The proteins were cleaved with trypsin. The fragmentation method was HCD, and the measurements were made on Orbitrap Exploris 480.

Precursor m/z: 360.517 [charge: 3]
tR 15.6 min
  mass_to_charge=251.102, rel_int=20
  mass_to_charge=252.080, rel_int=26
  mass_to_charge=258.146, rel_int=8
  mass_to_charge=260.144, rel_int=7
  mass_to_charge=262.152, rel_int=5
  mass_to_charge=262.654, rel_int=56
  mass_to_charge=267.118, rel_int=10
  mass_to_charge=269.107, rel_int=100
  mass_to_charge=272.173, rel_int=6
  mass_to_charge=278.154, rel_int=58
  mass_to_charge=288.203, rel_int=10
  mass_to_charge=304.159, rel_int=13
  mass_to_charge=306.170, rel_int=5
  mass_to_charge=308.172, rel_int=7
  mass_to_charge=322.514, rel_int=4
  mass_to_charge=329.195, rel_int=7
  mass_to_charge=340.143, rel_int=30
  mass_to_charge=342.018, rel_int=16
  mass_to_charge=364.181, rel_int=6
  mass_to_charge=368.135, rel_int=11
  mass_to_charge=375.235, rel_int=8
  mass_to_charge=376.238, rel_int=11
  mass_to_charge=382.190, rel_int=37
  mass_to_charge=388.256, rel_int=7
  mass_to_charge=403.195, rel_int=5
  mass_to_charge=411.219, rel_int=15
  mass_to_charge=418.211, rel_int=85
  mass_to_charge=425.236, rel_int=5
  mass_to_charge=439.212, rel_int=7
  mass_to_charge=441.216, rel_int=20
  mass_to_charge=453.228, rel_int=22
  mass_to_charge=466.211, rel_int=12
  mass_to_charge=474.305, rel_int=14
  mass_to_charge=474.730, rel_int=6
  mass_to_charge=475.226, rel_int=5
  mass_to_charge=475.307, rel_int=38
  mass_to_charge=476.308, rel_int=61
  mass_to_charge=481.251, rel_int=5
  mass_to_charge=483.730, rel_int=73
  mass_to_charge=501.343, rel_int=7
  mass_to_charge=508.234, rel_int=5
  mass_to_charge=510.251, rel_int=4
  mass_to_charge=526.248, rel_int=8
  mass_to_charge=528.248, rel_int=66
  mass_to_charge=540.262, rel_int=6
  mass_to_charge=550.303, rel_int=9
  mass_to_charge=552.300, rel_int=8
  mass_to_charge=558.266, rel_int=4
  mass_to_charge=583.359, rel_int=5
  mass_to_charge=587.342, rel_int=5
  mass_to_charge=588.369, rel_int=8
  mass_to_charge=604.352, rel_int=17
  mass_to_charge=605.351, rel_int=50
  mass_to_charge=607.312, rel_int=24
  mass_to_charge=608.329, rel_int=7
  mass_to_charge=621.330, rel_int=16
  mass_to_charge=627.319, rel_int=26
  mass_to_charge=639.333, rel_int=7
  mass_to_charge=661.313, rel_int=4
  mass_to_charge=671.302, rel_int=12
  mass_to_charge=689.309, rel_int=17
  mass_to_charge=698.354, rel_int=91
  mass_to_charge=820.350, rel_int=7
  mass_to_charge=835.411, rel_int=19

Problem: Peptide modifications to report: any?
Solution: No, there is none to report.

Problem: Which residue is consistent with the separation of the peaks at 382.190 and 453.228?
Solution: The observed gap, 71.038, agrees with the residue mass of alanine (A), 71.037.

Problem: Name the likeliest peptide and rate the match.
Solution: LMHAVSYMK (prob. 99%)

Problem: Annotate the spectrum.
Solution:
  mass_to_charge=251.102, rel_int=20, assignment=SY internal
  mass_to_charge=252.080, rel_int=26, assignment=?
  mass_to_charge=258.146, rel_int=8, assignment=AVS internal
  mass_to_charge=260.144, rel_int=7, assignment=y2-H2O
  mass_to_charge=262.152, rel_int=5, assignment=?
  mass_to_charge=262.654, rel_int=56, assignment=?
  mass_to_charge=267.118, rel_int=10, assignment=?
  mass_to_charge=269.107, rel_int=100, assignment=MH internal
  mass_to_charge=272.173, rel_int=6, assignment=?
  mass_to_charge=278.154, rel_int=58, assignment=y2
  mass_to_charge=288.203, rel_int=10, assignment=?
  mass_to_charge=304.159, rel_int=13, assignment=?
  mass_to_charge=306.170, rel_int=5, assignment=?
  mass_to_charge=308.172, rel_int=7, assignment=HAV internal
  mass_to_charge=322.514, rel_int=4, assignment=?
  mass_to_charge=329.195, rel_int=7, assignment=?
  mass_to_charge=340.143, rel_int=30, assignment=MHA internal
  mass_to_charge=342.018, rel_int=16, assignment=?
  mass_to_charge=364.181, rel_int=6, assignment=b3-H2O
  mass_to_charge=368.135, rel_int=11, assignment=?
  mass_to_charge=375.235, rel_int=8, assignment=?
  mass_to_charge=376.238, rel_int=11, assignment=?
  mass_to_charge=382.190, rel_int=37, assignment=b3
  mass_to_charge=388.256, rel_int=7, assignment=?
  mass_to_charge=403.195, rel_int=5, assignment=?
  mass_to_charge=411.219, rel_int=15, assignment=?
  mass_to_charge=418.211, rel_int=85, assignment=y7 2+
  mass_to_charge=425.236, rel_int=5, assignment=a4
  mass_to_charge=439.212, rel_int=7, assignment=MHAV internal
  mass_to_charge=441.216, rel_int=20, assignment=y3
  mass_to_charge=453.228, rel_int=22, assignment=b4
  mass_to_charge=466.211, rel_int=12, assignment=?
  mass_to_charge=474.305, rel_int=14, assignment=?
  mass_to_charge=474.730, rel_int=6, assignment=y8-H2O 2+
  mass_to_charge=475.226, rel_int=5, assignment=?
  mass_to_charge=475.307, rel_int=38, assignment=?
  mass_to_charge=476.308, rel_int=61, assignment=?
  mass_to_charge=481.251, rel_int=5, assignment=?
  mass_to_charge=483.730, rel_int=73, assignment=y8 2+
  mass_to_charge=501.343, rel_int=7, assignment=?
  mass_to_charge=508.234, rel_int=5, assignment=?
  mass_to_charge=510.251, rel_int=4, assignment=?
  mass_to_charge=526.248, rel_int=8, assignment=?
  mass_to_charge=528.248, rel_int=66, assignment=y4
  mass_to_charge=540.262, rel_int=6, assignment=?
  mass_to_charge=550.303, rel_int=9, assignment=?
  mass_to_charge=552.300, rel_int=8, assignment=b5
  mass_to_charge=558.266, rel_int=4, assignment=?
  mass_to_charge=583.359, rel_int=5, assignment=?
  mass_to_charge=587.342, rel_int=5, assignment=?
  mass_to_charge=588.369, rel_int=8, assignment=?
  mass_to_charge=604.352, rel_int=17, assignment=?
  mass_to_charge=605.351, rel_int=50, assignment=?
  mass_to_charge=607.312, rel_int=24, assignment=?
  mass_to_charge=608.329, rel_int=7, assignment=?
  mass_to_charge=621.330, rel_int=16, assignment=?
  mass_to_charge=627.319, rel_int=26, assignment=y5
  mass_to_charge=639.333, rel_int=7, assignment=b6
  mass_to_charge=661.313, rel_int=4, assignment=?
  mass_to_charge=671.302, rel_int=12, assignment=?
  mass_to_charge=689.309, rel_int=17, assignment=?
  mass_to_charge=698.354, rel_int=91, assignment=y6
  mass_to_charge=820.350, rel_int=7, assignment=?
  mass_to_charge=835.411, rel_int=19, assignment=y7

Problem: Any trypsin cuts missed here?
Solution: No site was missed.

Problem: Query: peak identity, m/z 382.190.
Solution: m/z 382.190 is b3: the first 3 residues (LMH), charge 1+.

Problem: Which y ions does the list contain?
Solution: y2, y3, y4, y5, y6, y7 and y8.